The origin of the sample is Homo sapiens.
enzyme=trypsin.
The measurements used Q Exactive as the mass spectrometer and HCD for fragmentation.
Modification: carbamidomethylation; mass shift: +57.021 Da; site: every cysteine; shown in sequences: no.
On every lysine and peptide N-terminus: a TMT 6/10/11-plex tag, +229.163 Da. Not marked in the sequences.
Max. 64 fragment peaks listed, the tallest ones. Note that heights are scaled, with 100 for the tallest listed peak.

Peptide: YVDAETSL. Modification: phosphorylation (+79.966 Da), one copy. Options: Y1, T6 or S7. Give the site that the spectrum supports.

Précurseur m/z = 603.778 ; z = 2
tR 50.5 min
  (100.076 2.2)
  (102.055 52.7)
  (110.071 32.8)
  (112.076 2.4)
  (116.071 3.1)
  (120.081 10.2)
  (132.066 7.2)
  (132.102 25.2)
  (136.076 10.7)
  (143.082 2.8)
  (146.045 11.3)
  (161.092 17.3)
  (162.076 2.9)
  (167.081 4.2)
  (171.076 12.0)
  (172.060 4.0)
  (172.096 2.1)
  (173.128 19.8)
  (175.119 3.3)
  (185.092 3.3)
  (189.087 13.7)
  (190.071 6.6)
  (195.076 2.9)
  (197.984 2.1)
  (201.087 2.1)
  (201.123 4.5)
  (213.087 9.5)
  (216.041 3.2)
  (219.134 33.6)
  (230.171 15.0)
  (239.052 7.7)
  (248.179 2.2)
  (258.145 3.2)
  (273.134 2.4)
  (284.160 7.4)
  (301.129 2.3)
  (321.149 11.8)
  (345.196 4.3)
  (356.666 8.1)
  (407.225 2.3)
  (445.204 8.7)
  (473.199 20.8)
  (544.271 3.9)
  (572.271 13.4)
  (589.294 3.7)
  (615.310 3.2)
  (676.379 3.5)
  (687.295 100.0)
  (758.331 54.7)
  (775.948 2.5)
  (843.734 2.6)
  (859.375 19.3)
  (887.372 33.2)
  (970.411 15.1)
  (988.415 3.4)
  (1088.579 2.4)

Answer: Y1 (Y[Phospho]VDAETSL). The observation of b3 at 687.295, b4 at 758.331 and b5 at 887.372 is consistent with Y1 and inconsistent with T6. Ion(s) y2 at 219.134, b3 at 687.295 and b4 at 758.331: match for Y1, no match for S7.

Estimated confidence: 99%
Matched peaks: b3 (687.295), b4 (758.331), imm E (102.055), y2 (219.134), b5 (887.372), y1 (132.102), b1 (473.199), a5 (859.375), internal TS-CO (161.092), b6-H2O (970.411), whole tag (230.171), internal TS (189.087), b2 (572.271), internal TS-H2O (171.076), imm Y (136.076), a1 (445.204), y2-H2O (201.123), a2 (544.271), b6 (988.415), imm Y(ph) (216.041), internal AE (201.087)